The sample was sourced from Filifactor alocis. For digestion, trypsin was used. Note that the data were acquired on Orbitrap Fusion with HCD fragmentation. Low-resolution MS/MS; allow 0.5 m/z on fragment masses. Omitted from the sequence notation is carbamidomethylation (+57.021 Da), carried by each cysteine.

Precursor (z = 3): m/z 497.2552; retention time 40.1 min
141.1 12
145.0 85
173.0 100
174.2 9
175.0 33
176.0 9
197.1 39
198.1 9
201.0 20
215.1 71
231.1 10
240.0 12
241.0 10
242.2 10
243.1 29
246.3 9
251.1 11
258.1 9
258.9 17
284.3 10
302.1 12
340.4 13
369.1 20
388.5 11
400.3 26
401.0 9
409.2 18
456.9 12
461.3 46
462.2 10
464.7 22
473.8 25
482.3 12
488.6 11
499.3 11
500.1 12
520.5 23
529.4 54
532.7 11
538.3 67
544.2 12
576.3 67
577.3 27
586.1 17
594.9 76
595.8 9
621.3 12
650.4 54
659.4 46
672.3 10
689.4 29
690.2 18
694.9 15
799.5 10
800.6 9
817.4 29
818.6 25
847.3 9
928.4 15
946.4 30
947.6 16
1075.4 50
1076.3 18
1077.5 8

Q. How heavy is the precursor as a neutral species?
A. First m/z − 1.00728, then × 3: 1488.744 Da.

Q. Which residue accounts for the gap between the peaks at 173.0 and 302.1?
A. The interval measures 129.1 and matches glutamate (E), residue mass 129.0.

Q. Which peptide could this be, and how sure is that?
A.
1. TAEIEEQLDSAKR [very strong, 99%]

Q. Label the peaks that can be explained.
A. 145.0 -> a2, 173.0 -> b2, 175.0 -> y1, 302.1 -> b3, 401.0 -> b7^2, 409.2 -> y7^2, 461.3 -> y4, 462.2 -> y4+i, 473.8 -> y8^2, 529.4 -> y9-18^2, 538.3 -> y9^2, 544.2 -> b5, 576.3 -> y5, 577.3 -> y5+i, 594.9 -> y10^2, 659.4 -> y11^2, 672.3 -> y6-17, 689.4 -> y6, 694.9 -> y12^2, 817.4 -> y7, 946.4 -> y8, 947.6 -> y8+i, 1075.4 -> y9, 1076.3 -> y9+i

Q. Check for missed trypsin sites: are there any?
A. Yes, 1: after K12.

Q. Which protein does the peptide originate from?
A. ATP synthase subunit b (atpF, D6GTQ6), residues 46 to 58.